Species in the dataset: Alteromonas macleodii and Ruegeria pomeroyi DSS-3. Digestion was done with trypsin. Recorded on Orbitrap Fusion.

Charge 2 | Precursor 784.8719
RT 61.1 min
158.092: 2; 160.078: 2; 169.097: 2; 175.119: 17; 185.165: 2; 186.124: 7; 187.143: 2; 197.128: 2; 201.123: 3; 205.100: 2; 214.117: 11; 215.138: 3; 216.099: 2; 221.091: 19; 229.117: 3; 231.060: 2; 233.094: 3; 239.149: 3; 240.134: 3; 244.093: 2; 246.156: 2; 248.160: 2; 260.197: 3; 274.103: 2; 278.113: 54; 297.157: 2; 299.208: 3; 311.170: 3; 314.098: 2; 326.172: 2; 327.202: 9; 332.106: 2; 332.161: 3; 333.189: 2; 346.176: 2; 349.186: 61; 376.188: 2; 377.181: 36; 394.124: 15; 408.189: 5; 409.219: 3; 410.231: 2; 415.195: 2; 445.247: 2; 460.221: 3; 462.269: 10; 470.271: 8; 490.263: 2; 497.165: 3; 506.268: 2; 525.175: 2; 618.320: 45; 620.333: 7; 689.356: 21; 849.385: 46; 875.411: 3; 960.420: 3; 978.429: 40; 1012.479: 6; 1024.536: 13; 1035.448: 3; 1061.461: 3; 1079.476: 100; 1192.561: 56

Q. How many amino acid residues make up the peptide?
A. 15 residues long.

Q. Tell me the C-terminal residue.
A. Arginine [R].

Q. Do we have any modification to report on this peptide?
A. Yes (carbamidomethylation on C8).

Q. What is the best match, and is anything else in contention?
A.
1. YGGVITEC[Carbamidomethyl]APSTSAR: firm

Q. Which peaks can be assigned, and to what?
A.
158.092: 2 y1-NH3; 160.078: 2 unassigned; 169.097: 2 internal-AP; 175.119: 17 y1; 185.165: 2 unassigned; 186.124: 7 unassigned; 187.143: 2 internal-IT-CO; 197.128: 2 internal-IT-H2O; 201.123: 3 unassigned; 205.100: 2 unassigned; 214.117: 11 internal-GGV; 215.138: 3 internal-IT; 216.099: 2 unassigned; 221.091: 19 b2; 229.117: 3 unassigned; 231.060: 2 unassigned; 233.094: 3 unassigned; 239.149: 3 unassigned; 240.134: 3 unassigned; 244.093: 2 unassigned; 246.156: 2 y2; 248.160: 2 unassigned; 260.197: 3 unassigned; 274.103: 2 unassigned; 278.113: 54 b3; 297.157: 2 unassigned; 299.208: 3 unassigned; 311.170: 3 unassigned; 314.098: 2 unassigned; 326.172: 2 unassigned; 327.202: 9 internal-GGVI; 332.106: 2 unassigned; 332.161: 3 unassigned; 333.189: 2 y3; 346.176: 2 unassigned; 349.186: 61 a4; 376.188: 2 unassigned; 377.181: 36 b4; 394.124: 15 unassigned; 408.189: 5 unassigned; 409.219: 3 unassigned; 410.231: 2 unassigned; 415.195: 2 unassigned; 445.247: 2 unassigned; 460.221: 3 unassigned; 462.269: 10 a5; 470.271: 8 unassigned; 490.263: 2 b5; 497.165: 3 unassigned; 506.268: 2 unassigned; 525.175: 2 unassigned; 618.320: 45 y6; 620.333: 7 unassigned; 689.356: 21 y7; 849.385: 46 y8; 875.411: 3 unassigned; 960.420: 3 y9-H2O; 978.429: 40 y9; 1012.479: 6 unassigned; 1024.536: 13 unassigned; 1035.448: 3 unassigned; 1061.461: 3 y10-H2O; 1079.476: 100 y10; 1192.561: 56 y11